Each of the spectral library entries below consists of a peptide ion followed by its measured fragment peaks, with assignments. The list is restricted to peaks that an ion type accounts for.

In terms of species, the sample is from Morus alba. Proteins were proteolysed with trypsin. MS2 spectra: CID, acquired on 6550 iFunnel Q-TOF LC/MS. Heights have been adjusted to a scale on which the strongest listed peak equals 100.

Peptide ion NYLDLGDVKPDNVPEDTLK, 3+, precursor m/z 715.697
  x=250.117 y=100 "a2"
  x=934.486 y=65 "y17++"
  x=877.942 y=64 "y16++"
  x=763.893 y=47 "y14++"
  x=136.074 y=42 "Imm-Y"
  x=391.195 y=42 "b3"
  x=702.360 y=35 "y6"
  x=86.096 y=29 "Imm-L/I"
  x=129.104 y=25 "y1-H2O"
  x=70.064 y=25 "Imm-P"
  x=72.078 y=21 "Imm-V"
  x=820.422 y=20 "y15++"
  x=677.676 y=20 "y18+++"
  x=147.110 y=19 "y1"
  x=709.693 y=16 "parent-H2O+++"
  x=735.375 y=15 "y13++"
  x=869.443 y=14 "y16-NH3++"
  x=506.232 y=13 "b4"
  x=361.249 y=13 "y3"
  x=88.039 y=11 "Imm-D"
  x=915.471 y=9 "y8"
  x=1016.002 y=8 "y18++"
  x=1018.521 y=7 "b9"
  x=351.688 y=6 "y6++"
  x=672.835 y=6 "b12++"
  x=1127.558 y=5 "y10"
How sure: almost certain, 99%

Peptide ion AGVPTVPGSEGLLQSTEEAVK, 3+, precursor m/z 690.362
  x=86.095 y=100 "Imm-L/I"
  x=72.079 y=77 "Imm-V"
  x=147.111 y=36 "y1"
  x=525.298 y=34 "b6"
  x=763.380 y=30 "y7"
  x=772.889 y=22 "y15++"
  x=87.100 y=19 "Imm-L/I isotope"
  x=891.441 y=15 "y8"
  x=408.225 y=15 "b5-H2O"
  x=317.222 y=14 "y3"
  x=228.135 y=14 "b3"
  x=129.102 y=13 "y1-H2O"
  x=921.465 y=12 "y18++"
  x=428.174 y=12 "internal PGSEG"
  x=159.112 y=11 "y3++"
  x=507.298 y=11 "b6-H2O"
  x=934.473 y=9 "b11-H2O"
  x=428.252 y=9 "y4-H2O"
  x=382.185 y=9 "y7++"
  x=575.295 y=9 "y5"
  x=84.080 y=9 "Imm-K-NH3"
  x=502.763 y=9 "y9++"
  x=1065.555 y=8 "b12"
  x=246.175 y=8 "y2"
  x=494.252 y=8 "y9-NH3++"
  x=813.926 y=8 "y16-NH3++"
  x=874.413 y=8 "y8-NH3"
  x=863.941 y=7 "y17-H2O++"
  x=676.346 y=7 "y6"
  x=426.227 y=7 "b5"
  x=952.460 y=7 "b11"
  x=157.094 y=6 "internal GV"
  x=70.064 y=6 "Imm-P"
  x=497.301 y=6 "a6"
  x=299.206 y=5 "y3-H2O"
  x=745.369 y=5 "y7-H2O"
  x=1178.635 y=5 "b13"
  x=987.495 y=5 "y9-NH3"
  x=130.086 y=5 "y1-NH3"
How sure: almost certain, 99%

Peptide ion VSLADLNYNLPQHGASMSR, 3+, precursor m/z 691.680
  x=86.095 y=100 "Imm-L/I"
  x=737.849 y=55 "y13++"
  x=282.181 y=55 "b3-H2O"
  x=887.922 y=46 "y16++ isotope"
  x=72.080 y=44 "Imm-V"
  x=300.188 y=34 "b3"
  x=851.891 y=34 "y15++"
  x=485.722 y=29 "y9++"
  x=887.418 y=25 "y16++"
  x=373.171 y=24 "y7++"
  x=101.070 y=23 "Imm-Q"
  x=70.064 y=22 "Imm-P"
  x=680.826 y=21 "y12++"
  x=794.379 y=18 "y14++"
  x=371.223 y=17 "b4"
  x=158.089 y=17 "y1-NH3"
  x=343.227 y=16 "a4"
  x=970.433 y=16 "y9"
  x=987.476 y=16 "y18++"
  x=1182.626 y=15 "b11-H2O"
  x=542.266 y=14 "y10++"
  x=353.215 y=11 "b4-H2O"
  x=300.149 y=11 "internal LAD"
  x=873.396 y=10 "y8"
  x=695.375 y=9 "b7-H2O"
  x=753.381 y=9 "b14-NH3++"
  x=1083.508 y=8 "y10"
How sure: almost certain, 99%